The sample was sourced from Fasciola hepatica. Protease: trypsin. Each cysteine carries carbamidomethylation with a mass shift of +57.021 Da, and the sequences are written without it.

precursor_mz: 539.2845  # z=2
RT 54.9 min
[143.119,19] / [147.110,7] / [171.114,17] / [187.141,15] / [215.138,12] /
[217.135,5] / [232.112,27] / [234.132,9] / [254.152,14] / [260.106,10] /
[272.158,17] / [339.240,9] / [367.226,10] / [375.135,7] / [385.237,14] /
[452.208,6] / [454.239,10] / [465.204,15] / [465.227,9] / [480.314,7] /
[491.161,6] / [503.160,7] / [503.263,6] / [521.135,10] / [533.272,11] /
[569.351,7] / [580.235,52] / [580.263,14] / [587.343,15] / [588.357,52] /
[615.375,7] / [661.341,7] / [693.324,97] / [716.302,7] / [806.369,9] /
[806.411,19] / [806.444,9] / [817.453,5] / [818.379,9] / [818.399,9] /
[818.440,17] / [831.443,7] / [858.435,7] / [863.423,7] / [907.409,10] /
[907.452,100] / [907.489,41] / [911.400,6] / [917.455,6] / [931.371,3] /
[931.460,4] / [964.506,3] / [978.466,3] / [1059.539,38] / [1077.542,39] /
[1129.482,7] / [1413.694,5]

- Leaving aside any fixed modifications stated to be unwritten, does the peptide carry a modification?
  Nope.

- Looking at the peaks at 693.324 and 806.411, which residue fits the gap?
  The two peaks differ by 113.087; this matches leucine or isoleucine (L/I), residue mass 113.084.

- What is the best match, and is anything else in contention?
  1. AVTLLDACSK: 99%

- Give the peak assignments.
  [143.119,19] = a2 / [147.110,7] = y1 / [171.114,17] = b2 / [187.141,15] = internal-TL-CO / [215.138,12] = internal-TL /
[217.135,5] = n/a / [232.112,27] = n/a / [234.132,9] = n/a / [254.152,14] = b3-H2O / [260.106,10] = n/a /
[272.158,17] = b3 / [339.240,9] = n/a / [367.226,10] = n/a / [375.135,7] = n/a / [385.237,14] = b4 /
[452.208,6] = n/a / [454.239,10] = y8^2 / [465.204,15] = y4 / [465.227,9] = n/a / [480.314,7] = b5-H2O /
[491.161,6] = n/a / [503.160,7] = n/a / [503.263,6] = n/a / [521.135,10] = n/a / [533.272,11] = n/a /
[569.351,7] = n/a / [580.235,52] = y5 / [580.263,14] = n/a / [587.343,15] = n/a / [588.357,52] = n/a /
[615.375,7] = n/a / [661.341,7] = n/a / [693.324,97] = y6 / [716.302,7] = n/a / [806.369,9] = n/a /
[806.411,19] = y7 / [806.444,9] = n/a / [817.453,5] = n/a / [818.379,9] = n/a / [818.399,9] = n/a /
[818.440,17] = n/a / [831.443,7] = n/a / [858.435,7] = n/a / [863.423,7] = n/a / [907.409,10] = n/a /
[907.452,100] = y8 / [907.489,41] = n/a / [911.400,6] = n/a / [917.455,6] = n/a / [931.371,3] = n/a /
[931.460,4] = b9 / [964.506,3] = n/a / [978.466,3] = n/a / [1059.539,38] = n/a / [1077.542,39] = n/a /
[1129.482,7] = n/a / [1413.694,5] = n/a

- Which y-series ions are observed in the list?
  y1, y4, y5, y6, y7 and y8.